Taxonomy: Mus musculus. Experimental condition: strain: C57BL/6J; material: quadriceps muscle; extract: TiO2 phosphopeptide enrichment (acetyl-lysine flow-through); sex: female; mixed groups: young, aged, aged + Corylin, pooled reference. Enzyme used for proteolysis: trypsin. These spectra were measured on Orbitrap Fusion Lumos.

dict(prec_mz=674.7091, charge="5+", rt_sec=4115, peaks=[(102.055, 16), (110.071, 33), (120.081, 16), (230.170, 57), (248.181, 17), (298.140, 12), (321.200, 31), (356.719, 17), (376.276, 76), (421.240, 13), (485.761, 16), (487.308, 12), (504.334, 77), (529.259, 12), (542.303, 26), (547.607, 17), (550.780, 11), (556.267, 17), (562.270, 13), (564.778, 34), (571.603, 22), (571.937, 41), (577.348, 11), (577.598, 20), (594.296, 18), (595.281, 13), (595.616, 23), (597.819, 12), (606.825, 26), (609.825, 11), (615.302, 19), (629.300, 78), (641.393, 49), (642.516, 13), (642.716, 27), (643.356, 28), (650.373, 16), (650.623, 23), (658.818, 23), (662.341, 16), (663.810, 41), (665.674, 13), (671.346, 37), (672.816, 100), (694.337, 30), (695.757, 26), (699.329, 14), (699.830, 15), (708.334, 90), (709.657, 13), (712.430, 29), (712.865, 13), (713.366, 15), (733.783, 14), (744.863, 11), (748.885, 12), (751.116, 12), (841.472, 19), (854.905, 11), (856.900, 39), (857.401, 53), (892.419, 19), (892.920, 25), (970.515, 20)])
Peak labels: y1 = 376.276 | y2 = 504.334 | y3 = 641.393 | y3²⁺ = 321.200 | y4 = 712.430 | y4²⁺ = 356.719 | y5 = 841.472 | y5²⁺ = 421.240 | y6 = 970.515 | y6²⁺ = 485.761 | y7²⁺ = 542.303 | y8²⁺ = 606.825 | y9²⁺ = 671.346 | y10²⁺ = 744.863 | b8²⁺ = 529.259 | b9²⁺ = 564.778 | b10²⁺ = 629.300 | b11²⁺ = 672.816 | b12²⁺ = 708.334 | y2-NH3 = 487.308 | y8-H2O²⁺ = 597.819 | y9-H2O²⁺ = 662.341 | y10-CH4SO²⁺ = 712.865 | b9-NH3²⁺ = 556.267 | b11-H2O²⁺ = 663.810 | b12-H2O²⁺ = 699.329 | b15-H3PO4²⁺ = 856.900 | b16-H3PO4²⁺ = 892.419 | Imm-E = 102.055 | Imm-H = 110.071 | whole tag = 230.170 | b12-H2O²⁺ M+1 = 699.830 | y10-CH4SO²⁺ M+1 = 713.366 | b15-H3PO4²⁺ M+1 = 857.401 | b16-H3PO4²⁺ M+1 = 892.920
Best candidate: [TMT6plex]-GPPRPSC[Methylthio]SAESAIS[Phospho]DAM[Oxidation]EELEEAHQK[TMT6plex], 0.70; else [TMT6plex]-GPPRPSC[Methylthio]SAES[Phospho]AISDAM[Oxidation]EELEEAHQK[TMT6plex], 0.25
Source protein: Sodium channel protein type 4 subunit alpha (Scn4a, Q9ER60); Protein positions: 512-537; Species: Mus musculus; Observed mass: 3368.509 Da